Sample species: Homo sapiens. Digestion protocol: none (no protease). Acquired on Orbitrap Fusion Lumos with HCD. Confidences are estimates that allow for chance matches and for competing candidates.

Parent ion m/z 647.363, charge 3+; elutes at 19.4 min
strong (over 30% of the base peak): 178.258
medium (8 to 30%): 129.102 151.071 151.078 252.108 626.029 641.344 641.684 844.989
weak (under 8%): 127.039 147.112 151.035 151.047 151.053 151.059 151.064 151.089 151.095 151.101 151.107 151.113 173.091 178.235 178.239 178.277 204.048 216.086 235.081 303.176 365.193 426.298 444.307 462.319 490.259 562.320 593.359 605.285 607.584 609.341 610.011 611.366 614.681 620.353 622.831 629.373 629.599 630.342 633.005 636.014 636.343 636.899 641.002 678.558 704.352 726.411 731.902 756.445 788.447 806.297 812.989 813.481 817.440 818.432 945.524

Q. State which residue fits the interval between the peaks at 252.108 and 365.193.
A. The peaks are 113.085 apart, matching leucine or isoleucine (L/I) with residue mass 113.084.

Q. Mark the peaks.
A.
129.102 y1-H2O
147.112 y1
173.091 y3-NH3^2+
235.081 b2-NH3
252.108 b2
365.193 b3
490.259 y4
562.320 b9^2+
605.285 y5
626.029 precursor-CH4SO^3+
641.684 precursor-NH3^3+
704.352 y6
731.902 y12^2+
756.445 y13-CH4SO^2+
788.447 y13^2+
812.989 y14-CH4SO^2+
817.440 y7
844.989 y14^2+
945.524 y8

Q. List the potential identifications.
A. NHLLKNM[+15.9949]KKIVDQNTK
Confidence: 0.99

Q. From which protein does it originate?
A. Carboxypeptidase E (CPE, P16870), residues 209 to 224.

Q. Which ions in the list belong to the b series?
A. b2, b3 and b9.

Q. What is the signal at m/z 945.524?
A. That's y8 at m/z 945.524, in other words the last 8 residues (KIVDQNTK), charge 1+.

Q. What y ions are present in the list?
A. y1, y4, y5, y6, y7, y8, y12, y13 and y14.